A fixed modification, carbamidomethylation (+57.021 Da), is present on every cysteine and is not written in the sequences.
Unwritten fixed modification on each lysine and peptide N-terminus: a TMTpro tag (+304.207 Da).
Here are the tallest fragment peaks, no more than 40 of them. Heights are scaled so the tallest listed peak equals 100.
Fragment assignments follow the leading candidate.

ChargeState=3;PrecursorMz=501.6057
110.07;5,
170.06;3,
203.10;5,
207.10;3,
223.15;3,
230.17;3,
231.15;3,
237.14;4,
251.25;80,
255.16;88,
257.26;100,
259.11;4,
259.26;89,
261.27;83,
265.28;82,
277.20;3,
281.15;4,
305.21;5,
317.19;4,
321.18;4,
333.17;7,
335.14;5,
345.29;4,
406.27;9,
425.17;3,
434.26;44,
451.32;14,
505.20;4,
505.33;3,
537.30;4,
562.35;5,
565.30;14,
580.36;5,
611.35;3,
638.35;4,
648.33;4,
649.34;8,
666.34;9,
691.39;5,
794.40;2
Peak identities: 451.32 is y1 +K | 580.36 is y2 +E | 434.26 is b1 +E | 565.30 is b2 +M | 666.34 is b3 +T | 794.40 is b4 +Q | 562.35 is y2-H2O | 691.39 is y3-H2O | 648.33 is b3-H2O | 406.27 is a1 | 537.30 is a2 | 638.35 is a3 | 305.21 is tag ion
Putative peptide: EMTQEEK (confidence 99%)
Modified residues: only the fixed ones
Calculated mass: 1501.7943 Da
Mass error: +0.6 ppm
Share of listed intensity explained: 17%
Cleavages seen: 6 of 6
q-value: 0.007
Protein: Translation initiation factor eIF2B subunit delta (Eif2b4, A0A8C2MHI5)
Location: 51-57
Precursor neutral mass: 1501.795 Da

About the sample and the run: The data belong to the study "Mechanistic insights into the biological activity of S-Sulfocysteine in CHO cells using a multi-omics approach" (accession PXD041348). The sample was prepared from Cricetulus griseus. Enzyme: trypsin. Run on timsTOF Pro.